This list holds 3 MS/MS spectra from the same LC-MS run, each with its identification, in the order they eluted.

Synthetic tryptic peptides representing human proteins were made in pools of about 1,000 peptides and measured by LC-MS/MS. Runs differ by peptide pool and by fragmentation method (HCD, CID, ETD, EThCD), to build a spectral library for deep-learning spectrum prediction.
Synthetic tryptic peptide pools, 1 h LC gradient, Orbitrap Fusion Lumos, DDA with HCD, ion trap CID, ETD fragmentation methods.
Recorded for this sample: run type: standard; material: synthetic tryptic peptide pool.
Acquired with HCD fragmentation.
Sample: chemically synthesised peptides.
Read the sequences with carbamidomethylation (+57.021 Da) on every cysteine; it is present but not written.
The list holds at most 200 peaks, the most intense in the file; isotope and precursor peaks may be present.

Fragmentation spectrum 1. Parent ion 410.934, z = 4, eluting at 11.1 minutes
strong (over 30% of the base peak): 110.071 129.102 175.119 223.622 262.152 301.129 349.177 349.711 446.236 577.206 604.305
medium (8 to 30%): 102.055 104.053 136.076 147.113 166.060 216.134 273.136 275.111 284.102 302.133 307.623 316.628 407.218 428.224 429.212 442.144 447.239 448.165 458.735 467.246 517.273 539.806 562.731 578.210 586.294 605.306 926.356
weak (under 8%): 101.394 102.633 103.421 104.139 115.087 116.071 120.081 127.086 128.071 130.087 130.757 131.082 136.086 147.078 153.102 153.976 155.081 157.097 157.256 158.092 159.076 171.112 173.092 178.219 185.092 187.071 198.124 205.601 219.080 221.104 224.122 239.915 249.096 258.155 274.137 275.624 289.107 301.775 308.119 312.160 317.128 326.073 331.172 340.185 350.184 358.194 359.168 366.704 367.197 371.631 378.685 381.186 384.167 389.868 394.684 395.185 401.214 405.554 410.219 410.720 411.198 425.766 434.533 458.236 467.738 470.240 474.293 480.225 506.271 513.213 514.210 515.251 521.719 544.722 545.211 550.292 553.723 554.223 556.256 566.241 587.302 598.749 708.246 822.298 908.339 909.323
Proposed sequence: YHM(+15.99)EMNSKSAPSSR [98%]
Marked peaks:
immonium E 102.055
immonium M 104.053
immonium H 110.071
int(SA-CO) 131.082
immonium Y 136.076
int(PS-CO) 157.097
y1-NH3 158.092
int(SA) 159.076
y1 175.119
int(PS) 185.092
int(SK-H2O) 198.124
int(SK) 216.134
y4²⁺ 223.622
y4²⁺ iso1 224.122
y2 262.152
a2 273.136
a2 iso1 274.137
b4²⁺ 289.107
b2 301.129
b2 iso1 302.133
y3-H2O 331.172
y7-NH3²⁺ 358.194
y7²⁺ 366.704
b3-CH4SO 384.167
y8-H2O²⁺ 401.214
y4-H2O 428.224
y4-NH3 429.212
y4 446.236
y4 iso1 447.239
b3 448.165
y9-H2O²⁺ 458.236
y9²⁺ 467.246
b4-CH4SO 513.213
y5 517.273
b9-H2O²⁺ 553.723
b9-H2O²⁺ iso1 554.223
b9²⁺ 562.731
b4 577.206
b4 iso1 578.210
y6-H2O 586.294
y6-H2O iso1 587.302
y6 604.305
y6 iso1 605.306
b5 708.246
b6 822.298
b7 909.323

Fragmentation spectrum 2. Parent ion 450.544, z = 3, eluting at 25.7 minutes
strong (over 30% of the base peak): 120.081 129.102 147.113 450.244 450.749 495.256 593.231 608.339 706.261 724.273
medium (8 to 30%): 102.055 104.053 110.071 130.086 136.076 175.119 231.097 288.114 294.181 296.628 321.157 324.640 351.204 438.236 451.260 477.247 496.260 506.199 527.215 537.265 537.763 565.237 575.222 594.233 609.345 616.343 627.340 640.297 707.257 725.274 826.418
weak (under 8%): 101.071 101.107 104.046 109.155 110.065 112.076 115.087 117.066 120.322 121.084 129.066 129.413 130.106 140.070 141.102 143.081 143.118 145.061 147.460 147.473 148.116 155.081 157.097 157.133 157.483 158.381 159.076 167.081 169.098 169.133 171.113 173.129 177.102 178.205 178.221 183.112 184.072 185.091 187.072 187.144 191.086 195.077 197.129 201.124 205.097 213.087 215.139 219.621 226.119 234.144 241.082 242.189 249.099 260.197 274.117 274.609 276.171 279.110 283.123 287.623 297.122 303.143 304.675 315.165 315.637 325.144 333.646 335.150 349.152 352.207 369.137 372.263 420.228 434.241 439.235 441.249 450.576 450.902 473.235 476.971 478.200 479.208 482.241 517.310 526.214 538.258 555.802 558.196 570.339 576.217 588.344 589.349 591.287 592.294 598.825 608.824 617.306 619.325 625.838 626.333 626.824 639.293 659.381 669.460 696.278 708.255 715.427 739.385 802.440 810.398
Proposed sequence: EEQHSMLGSGFK [99%]
Marked peaks:
immonium Q 101.071
immonium K 101.107
a1 102.055
immonium M 104.053
immonium H 110.071
int(GS-CO) 117.066
immonium F 120.081
immonium F iso1 121.084
y1-H2O 129.102
y1-NH3 130.086
y1-H2O iso1 130.106
int(LG-CO) 143.118
int(GS) 145.061
y1 147.113
y1 iso1 148.116
int(LG) 171.113
int(GF-CO) 177.102
int(GF) 205.097
y4²⁺ 219.621
a2 231.097
b2-H2O 241.082
y2-H2O 276.171
y2 294.181
b5-H2O²⁺ 297.122
y6²⁺ 304.675
int(LGSG) 315.165
int(GSGF) 349.152
y3 351.204
y3 iso1 352.207
b3-H2O 369.137
y4-H2O 420.228
y4 438.236
y4 iso1 439.235
y9-H2O²⁺ 473.235
y5-H2O 477.247
y9²⁺ 482.241
y5 495.256
y5 iso1 496.260
b4-H2O 506.199
y10-H2O²⁺ 537.265
y10-H2O²⁺ iso1 537.763
y10-H2O²⁺ iso2 538.258
b5-H2O 593.231
b5-H2O iso1 594.233
y6 608.339
y6 iso1 609.345
b6-H2O 724.273
b6-H2O iso1 725.274
y7 739.385
y8 826.418

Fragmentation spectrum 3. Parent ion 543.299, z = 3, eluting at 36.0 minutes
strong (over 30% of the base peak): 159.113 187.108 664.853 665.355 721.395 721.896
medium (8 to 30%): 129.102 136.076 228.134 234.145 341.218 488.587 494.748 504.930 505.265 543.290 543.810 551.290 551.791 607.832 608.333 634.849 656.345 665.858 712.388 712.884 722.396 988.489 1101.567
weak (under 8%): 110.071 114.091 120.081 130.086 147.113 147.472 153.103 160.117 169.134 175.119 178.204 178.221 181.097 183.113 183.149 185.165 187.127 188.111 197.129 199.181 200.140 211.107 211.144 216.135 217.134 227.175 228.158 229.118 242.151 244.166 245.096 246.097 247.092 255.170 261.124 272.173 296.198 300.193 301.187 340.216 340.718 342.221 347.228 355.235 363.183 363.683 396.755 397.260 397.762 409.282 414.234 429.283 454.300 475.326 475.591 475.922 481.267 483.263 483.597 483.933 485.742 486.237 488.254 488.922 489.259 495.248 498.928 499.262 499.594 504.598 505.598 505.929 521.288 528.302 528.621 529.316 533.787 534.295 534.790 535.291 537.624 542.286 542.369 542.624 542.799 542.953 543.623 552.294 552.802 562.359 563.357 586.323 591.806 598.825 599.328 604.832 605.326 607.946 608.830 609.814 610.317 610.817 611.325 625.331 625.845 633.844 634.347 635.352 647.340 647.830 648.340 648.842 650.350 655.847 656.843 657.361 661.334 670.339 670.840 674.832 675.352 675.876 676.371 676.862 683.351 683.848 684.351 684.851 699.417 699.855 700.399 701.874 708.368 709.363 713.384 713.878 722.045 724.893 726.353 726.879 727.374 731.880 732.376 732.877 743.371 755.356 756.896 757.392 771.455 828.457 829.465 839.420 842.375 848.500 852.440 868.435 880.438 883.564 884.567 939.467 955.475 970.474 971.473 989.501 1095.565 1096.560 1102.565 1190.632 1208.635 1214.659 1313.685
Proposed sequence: SVLNLLCEHSKLSK [99%]
Marked peaks:
immonium H 110.071
y1-H2O 129.102
y1-NH3 130.086
y1 147.113
a2 159.113
a2 iso1 160.117
b2 187.108
b2 iso1 188.111
int(LL-CO) 199.181
int(LN-CO) 200.140
y2-H2O 216.135
int(LL) 227.175
int(LN) 228.134
y2 234.145
b3 300.193
int(LNL) 341.218
int(LNL) iso1 342.221
y3 347.228
b4 414.234
int(LNLL) 454.300
y4 475.326
y12³⁺ 481.267
y8-H2O²⁺ 485.742
y8-NH3²⁺ 486.237
y8²⁺ 494.748
y8²⁺ iso1 495.248
prec-NH3³⁺ 537.624
y9²⁺ 551.290
y9²⁺ iso1 551.791
y9²⁺ iso2 552.294
y9²⁺ iso3 552.802
y5 562.359
y5 iso1 563.357
y10-H2O²⁺ 598.825
y10-H2O²⁺ iso1 599.328
y10²⁺ 607.832
y10²⁺ iso1 608.333
y10²⁺ iso2 608.830
y11-H2O²⁺ 655.847
y11-NH3²⁺ 656.345
y11-NH3²⁺ iso1 656.843
y11²⁺ 664.853
y11²⁺ iso1 665.355
y11²⁺ iso2 665.858
y6 699.417
y12-H2O²⁺ 712.388
y12-NH3²⁺ 712.884
y12-NH3²⁺ iso1 713.384
y12-NH3²⁺ iso2 713.878
y12²⁺ 721.395
y12²⁺ iso1 721.896
y12²⁺ iso2 722.396
y7 828.457
y7 iso1 829.465
y8-H2O 970.474
y8-H2O iso1 971.473
y8 988.489
y8 iso1 989.501
y9 1101.567
y9 iso1 1102.565
y10 1214.659